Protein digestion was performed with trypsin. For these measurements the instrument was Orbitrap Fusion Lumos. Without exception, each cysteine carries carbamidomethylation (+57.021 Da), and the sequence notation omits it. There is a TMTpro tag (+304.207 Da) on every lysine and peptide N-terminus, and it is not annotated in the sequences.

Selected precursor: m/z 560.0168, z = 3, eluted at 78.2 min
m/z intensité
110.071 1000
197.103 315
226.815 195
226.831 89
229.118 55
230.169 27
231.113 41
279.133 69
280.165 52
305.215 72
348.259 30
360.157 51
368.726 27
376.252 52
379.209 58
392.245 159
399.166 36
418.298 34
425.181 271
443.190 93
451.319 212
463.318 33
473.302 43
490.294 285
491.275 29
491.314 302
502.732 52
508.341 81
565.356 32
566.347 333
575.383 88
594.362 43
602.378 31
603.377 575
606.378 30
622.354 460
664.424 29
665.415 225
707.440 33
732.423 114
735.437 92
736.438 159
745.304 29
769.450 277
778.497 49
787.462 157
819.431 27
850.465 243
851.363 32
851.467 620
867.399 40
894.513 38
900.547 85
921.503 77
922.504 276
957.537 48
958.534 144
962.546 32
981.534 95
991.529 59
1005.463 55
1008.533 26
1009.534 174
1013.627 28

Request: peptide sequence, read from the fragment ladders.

Converting the precursor at m/z 560.0168 (3+) to neutral mass gives 1677.029 Da.

y ions, from the C-terminus, starting at water plus a proton (19.018):
y1 451.319: +432.301 = K(+304.21)
y2 566.347: +115.028 = a gap consistent with D
y3 665.415: +99.068 = V
y4 778.497: +113.082 = L/I
Spacing between the final y ion and MH+: 899.54 = an unread stretch

b series, N-terminal end first, starting from the mass of a proton (1.007):
b1 376.252: +375.245 = A with the terminal +304.21
b2 490.294: +114.042 = N
b3 603.377: +113.083 = L/I
b5 787.462: +184.085 = a gap that may be P + S (this step gives no order)
b6 900.547: +113.085 = L/I
b7 1013.627: +113.080 = L/I
From the last b ion to the whole peptide (MH+, less water): 646.40 = an unread stretch

Partial sequence: ANL{184.085}LLV{115.028}K. L = Leu or Ile.

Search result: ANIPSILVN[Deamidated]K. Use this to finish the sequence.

PS weighs 184.085, for the gap of 184.085.
N[Deamidated] weighs 115.027, for the gap of 115.028.
The whole peptide comes to 1677.032 Da, against 1677.029 measured.

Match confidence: 85%
Next best: ANIPSIIVN[Deamidated]K, 10%
Peak identities for the leading candidate: y1 = 451.319, y2 = 566.347, y3 = 665.415, y4 = 778.497, b1 = 376.252, b2 = 490.294, b3 = 603.377, b5 = 787.462, b6 = 900.547, b7 = 1013.627, b5-H2O = 769.450, a1 = 348.259, a3 = 575.383, cleaved tag = 305.215